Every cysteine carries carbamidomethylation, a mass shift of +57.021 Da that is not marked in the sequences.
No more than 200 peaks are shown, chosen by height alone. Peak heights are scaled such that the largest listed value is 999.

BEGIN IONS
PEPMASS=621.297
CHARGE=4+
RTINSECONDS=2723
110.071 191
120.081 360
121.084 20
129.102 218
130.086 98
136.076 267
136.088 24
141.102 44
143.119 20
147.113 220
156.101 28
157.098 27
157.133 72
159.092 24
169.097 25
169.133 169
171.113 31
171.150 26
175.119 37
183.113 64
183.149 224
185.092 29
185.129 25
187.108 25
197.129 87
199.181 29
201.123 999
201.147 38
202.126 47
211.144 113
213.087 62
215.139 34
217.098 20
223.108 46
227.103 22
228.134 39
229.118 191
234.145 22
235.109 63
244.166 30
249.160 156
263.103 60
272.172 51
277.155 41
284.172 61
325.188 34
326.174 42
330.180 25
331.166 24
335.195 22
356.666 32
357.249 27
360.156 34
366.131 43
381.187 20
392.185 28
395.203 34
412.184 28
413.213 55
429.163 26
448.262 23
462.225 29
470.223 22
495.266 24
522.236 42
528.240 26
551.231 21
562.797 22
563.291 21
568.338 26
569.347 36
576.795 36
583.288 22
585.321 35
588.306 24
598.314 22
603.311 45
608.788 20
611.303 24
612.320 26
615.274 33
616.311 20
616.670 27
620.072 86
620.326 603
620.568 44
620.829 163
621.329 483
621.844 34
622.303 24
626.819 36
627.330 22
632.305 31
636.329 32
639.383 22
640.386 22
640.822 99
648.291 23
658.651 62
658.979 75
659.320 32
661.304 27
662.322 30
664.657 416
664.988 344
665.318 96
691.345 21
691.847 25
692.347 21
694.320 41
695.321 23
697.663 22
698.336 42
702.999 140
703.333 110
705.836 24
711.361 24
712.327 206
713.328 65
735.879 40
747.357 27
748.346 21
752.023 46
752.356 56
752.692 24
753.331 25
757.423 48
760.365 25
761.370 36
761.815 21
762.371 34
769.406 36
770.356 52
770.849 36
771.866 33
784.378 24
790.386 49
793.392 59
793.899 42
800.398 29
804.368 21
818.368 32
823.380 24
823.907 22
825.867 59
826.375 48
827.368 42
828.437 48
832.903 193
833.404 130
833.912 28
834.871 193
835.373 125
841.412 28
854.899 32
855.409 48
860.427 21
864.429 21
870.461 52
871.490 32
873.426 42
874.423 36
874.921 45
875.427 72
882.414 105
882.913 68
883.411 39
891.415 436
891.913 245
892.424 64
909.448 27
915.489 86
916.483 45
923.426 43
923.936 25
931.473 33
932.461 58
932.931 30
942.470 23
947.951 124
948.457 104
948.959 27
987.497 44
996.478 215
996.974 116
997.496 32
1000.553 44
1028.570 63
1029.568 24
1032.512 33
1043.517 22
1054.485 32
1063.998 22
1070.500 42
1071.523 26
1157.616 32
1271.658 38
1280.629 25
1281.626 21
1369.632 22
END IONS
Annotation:
147.113 → y1 +K
284.172 → y2 +H
413.213 → y3 +E
528.240 → y4 +D
615.274 → y5 +S
712.327 → y6 +P
356.666 → y6^2
705.836 → y12^2
770.356 → y13^2 +E
834.871 → y14^2 +E
891.415 → y15^2 +I
947.951 → y16^2 +I
632.305 → y16^3
996.478 → y17^2 +P
664.657 → y17^3
702.999 → y18^3 +D
752.023 → y19^3 +F
229.118 → b2 +DL
129.102 → y1-18
130.086 → y1-17
395.203 → y3-18
694.320 → y6-18
412.184 → y7-17^2
825.867 → y14-18^2
882.414 → y15-18^2
201.123 → a2
157.098 → int(PS-28)
183.149 → int(PI-28)
185.092 → int(PS)
211.144 → int(PI)
213.087 → int(DP)
235.109 → int(FD-28)
263.103 → int(FD)
326.174 → int(DPI)
360.156 → int(FDP)
429.163 → int(PSDE)
110.071 → imm(H)
120.081 → imm(F)
136.076 → imm(Y)
121.084 → imm(F) isotope
202.126 → a2 isotope
664.988 → y17^3 isotope
665.318 → y17^3 2nd isotope
695.321 → y6-18 isotope
703.333 → y18^3 isotope
713.328 → y6 isotope
752.356 → y19^3 isotope
752.692 → y19^3 2nd isotope
826.375 → y14-18^2 isotope
835.373 → y14^2 isotope
882.913 → y15-18^2 isotope
883.411 → y15-18^2 2nd isotope
891.913 → y15^2 isotope
948.457 → y16^2 isotope
948.959 → y16^2 2nd isotope
996.974 → y17^2 isotope
Candidates: {"DLFDPIIEERHGGYQPSDEHK": 0.99}
Chemical formula: C109H160N30O37; Monoisotopic mass: 2481.1561 Da; Matched intensity: 52%; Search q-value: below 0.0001; Observed mass: 2481.159 Da

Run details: The study covers Homo sapiens and Mus musculus. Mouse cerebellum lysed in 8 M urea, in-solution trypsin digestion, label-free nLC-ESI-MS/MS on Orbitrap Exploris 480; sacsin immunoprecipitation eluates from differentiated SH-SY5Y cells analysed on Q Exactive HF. The sample: strain: C57BL/6; material: cerebellum; genotype: Sacs knockout; extract: whole tissue lysate (8 M urea); method: Orbitrap Exploris 480. Protease: trypsin. The spectra were recorded with HCD fragmentation.